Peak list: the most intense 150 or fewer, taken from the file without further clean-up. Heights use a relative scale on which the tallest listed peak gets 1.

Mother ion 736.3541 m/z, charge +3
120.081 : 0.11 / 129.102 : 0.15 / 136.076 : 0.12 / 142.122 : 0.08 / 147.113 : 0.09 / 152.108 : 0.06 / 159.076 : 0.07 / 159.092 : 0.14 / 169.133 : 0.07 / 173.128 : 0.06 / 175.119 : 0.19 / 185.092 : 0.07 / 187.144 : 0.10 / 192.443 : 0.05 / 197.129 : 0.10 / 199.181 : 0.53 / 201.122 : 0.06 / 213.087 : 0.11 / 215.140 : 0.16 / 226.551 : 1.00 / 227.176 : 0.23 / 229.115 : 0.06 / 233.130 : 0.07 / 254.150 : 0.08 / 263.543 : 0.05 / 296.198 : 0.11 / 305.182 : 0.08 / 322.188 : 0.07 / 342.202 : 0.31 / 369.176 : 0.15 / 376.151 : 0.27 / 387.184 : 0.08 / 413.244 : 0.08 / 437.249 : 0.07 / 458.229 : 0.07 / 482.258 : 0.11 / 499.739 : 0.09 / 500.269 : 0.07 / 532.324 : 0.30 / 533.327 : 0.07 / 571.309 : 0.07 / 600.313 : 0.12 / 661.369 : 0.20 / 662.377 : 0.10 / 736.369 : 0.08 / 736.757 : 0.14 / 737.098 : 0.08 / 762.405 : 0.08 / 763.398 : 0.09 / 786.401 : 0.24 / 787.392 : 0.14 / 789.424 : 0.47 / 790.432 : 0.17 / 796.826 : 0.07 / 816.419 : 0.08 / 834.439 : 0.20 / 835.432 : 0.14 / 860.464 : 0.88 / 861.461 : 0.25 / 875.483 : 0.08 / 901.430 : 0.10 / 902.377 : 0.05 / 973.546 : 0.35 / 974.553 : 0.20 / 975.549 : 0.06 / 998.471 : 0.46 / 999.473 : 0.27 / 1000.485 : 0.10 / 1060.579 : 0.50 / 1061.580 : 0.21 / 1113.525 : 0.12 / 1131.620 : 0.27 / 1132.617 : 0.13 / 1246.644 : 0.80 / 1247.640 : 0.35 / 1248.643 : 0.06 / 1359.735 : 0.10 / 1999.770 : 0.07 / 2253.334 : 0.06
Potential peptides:
* TGSFKELAPYDPDWYYVR (confident)
Modified residues: none
Chemical formula: C105H143N23O30
Monoisotopic mass: 2206.0371 Da
Intensity explained: 18%
Backbone bonds with an ion: 9 of 17
Annotation: y7+ 998.471, y7+ 13C 999.473, y5+ 786.401, b8+ 834.439, y1+ 175.119, immonium W 159.092, y4+ 600.313, immonium Y 136.076, immonium F 120.081, y7+ 13C2 1000.485, y6+ 901.430, b7+ 763.398, y7++ 499.739, b8-H2O+ 816.419, y3+ 437.249, b2+ 159.076
Apparently also in the isolation window: ILDASLAQEPIFR [z=2] - b2+ 227.176, y2+ 322.188, b3+ 342.202, b5+ 500.269, y4+ 532.324, y5+ 661.369, y6+ 789.424, y7+ 860.464, y8+ 973.546, y9+ 1060.579, y10+ 1131.620, y11+ 1246.644, y12+ 1359.735

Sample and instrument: Organism: Fomitopsis pinicola. Protease used: trypsin. Acquisition instrument: Orbitrap Exploris 480.